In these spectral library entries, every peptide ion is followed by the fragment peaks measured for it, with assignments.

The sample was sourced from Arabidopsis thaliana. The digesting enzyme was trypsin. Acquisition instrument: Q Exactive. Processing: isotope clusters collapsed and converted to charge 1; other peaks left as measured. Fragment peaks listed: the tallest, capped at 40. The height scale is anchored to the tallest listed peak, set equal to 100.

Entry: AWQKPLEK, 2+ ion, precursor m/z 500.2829
129.102   14 y1-H2O
130.086   12 y1-NH3
132.080   14
147.112   20 y1
159.091   5 imm W
170.060   4
187.086   43
187.107   7
230.128   57 a2
258.123   40 b2
258.143   7 y2-H2O
276.154   9 y2
340.184   8 internal PLE
363.212   4 y6-NH3^2+
386.179   4 b3
392.361   6
406.589   4
447.105   7
447.138   7
455.812   4
456.251   7 y7-NH3^2+
461.117   4
464.765   24 y7^2+
468.279   5 y4-H2O
486.291   77 y4
490.718   5
491.221   7
526.313   4
579.316   5
614.388   33 y5
667.808   5
724.430   20 y6-H2O
725.421   33 y6-NH3
736.899   4
738.304   5
742.442   51 y6
827.458   5
851.387   5
909.044   5
999.563   100 precursor
P(correct): 0.99